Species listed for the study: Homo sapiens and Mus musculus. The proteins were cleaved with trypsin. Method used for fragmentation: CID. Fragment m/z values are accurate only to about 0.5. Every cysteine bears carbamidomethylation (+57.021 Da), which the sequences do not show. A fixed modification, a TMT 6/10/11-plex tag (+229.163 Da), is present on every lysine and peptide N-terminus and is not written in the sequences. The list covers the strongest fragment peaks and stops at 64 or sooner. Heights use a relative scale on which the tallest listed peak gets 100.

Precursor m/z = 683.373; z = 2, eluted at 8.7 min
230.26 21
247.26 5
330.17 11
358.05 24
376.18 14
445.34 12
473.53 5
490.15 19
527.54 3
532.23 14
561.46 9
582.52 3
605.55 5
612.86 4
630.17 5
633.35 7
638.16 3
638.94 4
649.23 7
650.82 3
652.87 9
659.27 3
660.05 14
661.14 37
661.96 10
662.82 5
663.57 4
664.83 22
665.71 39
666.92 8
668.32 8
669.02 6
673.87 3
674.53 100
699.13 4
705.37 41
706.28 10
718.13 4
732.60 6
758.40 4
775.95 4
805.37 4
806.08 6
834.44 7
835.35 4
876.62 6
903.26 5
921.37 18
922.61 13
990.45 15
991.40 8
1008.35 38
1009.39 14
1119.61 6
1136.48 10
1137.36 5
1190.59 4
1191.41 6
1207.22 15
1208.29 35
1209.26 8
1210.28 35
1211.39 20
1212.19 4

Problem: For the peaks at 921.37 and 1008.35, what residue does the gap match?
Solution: The gap amounts to 86.98; the matching residue is serine (S) at residue mass 87.03.

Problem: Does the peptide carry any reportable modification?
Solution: No, there is none to report.

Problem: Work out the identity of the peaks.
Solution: 376.18 is y1 +K, 490.15 is y2 +N, 561.46 is y3 +A, 705.37 is y5 +GS, 834.44 is y6 +E, 921.37 is y7 +S, 1008.35 is y8 +S, 358.05 is b1 +Q, 445.34 is b2 +S, 532.23 is b3 +S, 661.14 is b4 +E, 718.13 is b5 +G, 805.37 is b6 +S, 990.45 is b8 +AN, 630.17 is y4-18, 903.26 is y7-18, 330.17 is a1, 674.53 is prec-18^2+, 661.96 is b4 M+1, 706.28 is y5 M+1, 835.35 is y6 M+1, 1009.39 is y8 M+1

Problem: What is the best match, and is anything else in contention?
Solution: QSSEGSANK
Reliability: secure

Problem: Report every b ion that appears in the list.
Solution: b1, b2, b3, b4, b5, b6 and b8.

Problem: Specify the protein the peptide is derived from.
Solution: ERBB receptor feedback inhibitor 1 (Errfi1, Q99JZ7, Mus musculus), residues 366 to 374.

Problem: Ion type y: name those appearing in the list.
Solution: y1, y2, y3, y5, y6, y7 and y8.

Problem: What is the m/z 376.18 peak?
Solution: The ion y1 accounts for m/z 376.18: the last residue (K), charge 1+.